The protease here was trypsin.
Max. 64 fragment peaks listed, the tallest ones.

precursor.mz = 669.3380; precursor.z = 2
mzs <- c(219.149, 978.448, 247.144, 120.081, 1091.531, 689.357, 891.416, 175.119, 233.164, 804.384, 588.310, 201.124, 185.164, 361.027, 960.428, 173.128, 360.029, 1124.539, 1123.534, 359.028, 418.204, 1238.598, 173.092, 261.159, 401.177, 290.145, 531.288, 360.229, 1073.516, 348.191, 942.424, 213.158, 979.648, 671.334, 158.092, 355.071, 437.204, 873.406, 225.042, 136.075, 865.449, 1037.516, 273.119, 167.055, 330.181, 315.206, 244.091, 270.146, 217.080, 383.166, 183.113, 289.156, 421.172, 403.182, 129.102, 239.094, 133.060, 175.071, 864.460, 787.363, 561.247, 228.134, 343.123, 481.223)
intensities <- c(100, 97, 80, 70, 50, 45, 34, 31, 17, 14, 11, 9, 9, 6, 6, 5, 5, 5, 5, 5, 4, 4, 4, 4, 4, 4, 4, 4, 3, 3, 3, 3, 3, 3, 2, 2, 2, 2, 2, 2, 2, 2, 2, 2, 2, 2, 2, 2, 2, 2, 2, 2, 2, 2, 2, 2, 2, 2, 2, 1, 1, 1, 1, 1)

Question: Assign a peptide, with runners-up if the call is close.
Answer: VFISSDTGLQDR
Confidence: 99%

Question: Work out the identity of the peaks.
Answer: 120.081 imm(F) | 158.092 y1-NH3 | 173.128 int(IS-CO) | 175.071 int(SS) | 175.119 y1 | 183.113 int(IS-H2O) | 201.124 int(IS) | 217.080 int(DT) | 219.149 a2 | 233.164 int(FI-CO) | 244.091 int(QD) | 247.144 b2 | 261.159 int(FI) | 273.119 y2-NH3 | 290.145 y2 | 330.181 int(FIS-H2O) | 348.191 int(FIS) | 360.229 b3 | 401.177 y3-NH3 | 403.182 int(ISSD) | 418.204 y3 | 437.204 y8-H2O++ | 531.288 y4 | 588.310 y5 | 689.357 y6 | 787.363 y7-NH3 | 804.384 y7 | 873.406 y8-H2O | 891.416 y8 | 960.428 y9-H2O | 978.448 y9 | 1073.516 y10-H2O | 1091.531 y10 | 1238.598 y11

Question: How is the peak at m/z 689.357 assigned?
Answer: That's y6 at m/z 689.357, in other words the last 6 residues (TGLQDR), charge 1+.

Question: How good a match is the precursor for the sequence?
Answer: The calculated m/z is 669.3384, so the error is -0.6 ppm.

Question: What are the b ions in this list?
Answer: b2 and b3.